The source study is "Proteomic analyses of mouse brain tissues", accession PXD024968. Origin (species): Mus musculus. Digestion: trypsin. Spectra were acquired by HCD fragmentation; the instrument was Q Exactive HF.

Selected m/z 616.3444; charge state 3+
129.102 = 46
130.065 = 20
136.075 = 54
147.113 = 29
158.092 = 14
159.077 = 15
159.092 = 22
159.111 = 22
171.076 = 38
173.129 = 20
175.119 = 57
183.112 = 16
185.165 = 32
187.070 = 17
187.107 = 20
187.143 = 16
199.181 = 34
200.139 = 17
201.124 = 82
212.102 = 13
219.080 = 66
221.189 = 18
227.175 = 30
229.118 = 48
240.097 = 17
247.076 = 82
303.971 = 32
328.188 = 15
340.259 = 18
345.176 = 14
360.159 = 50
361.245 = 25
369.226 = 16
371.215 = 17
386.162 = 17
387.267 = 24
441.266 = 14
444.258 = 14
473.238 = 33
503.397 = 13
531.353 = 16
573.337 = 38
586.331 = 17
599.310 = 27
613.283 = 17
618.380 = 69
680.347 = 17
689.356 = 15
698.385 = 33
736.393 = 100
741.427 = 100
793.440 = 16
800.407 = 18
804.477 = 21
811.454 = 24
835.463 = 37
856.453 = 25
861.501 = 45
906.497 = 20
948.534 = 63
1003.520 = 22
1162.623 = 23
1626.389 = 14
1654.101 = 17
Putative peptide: DMLILVDVSGSVSGLTLK, probability 99%
Elemental formula: C81H143N19O27S
Calculated monoisotopic mass: 1846.0122 Da
Cleavages seen: 13 of 17
Source protein: Voltage-dependent calcium channel subunit alpha-2/delta-1 (Cacna2d1, O08532)
Protein's organism: Mus musculus
Precursor neutral mass: 1846.011 Da
Order not shown by the fragments: D1-M2, S11-V12, G14-L15, T16-L17
Fragment ions: {"147.113": "y(1)", "361.245": "y(3)", "531.353": "y(5)", "618.380": "y(6)", "804.477": "y(8)", "861.501": "y(9)", "948.534": "y(10)", "1162.623": "y(12)", "247.076": "b(2)", "360.159": "b(3)", "473.238": "b(4)", "586.331": "b(5)", "800.407": "b(7)", "129.102": "y(1)-H2O", "219.080": "a(2)", "328.188": "internal LVD", "340.259": "internal LIL"}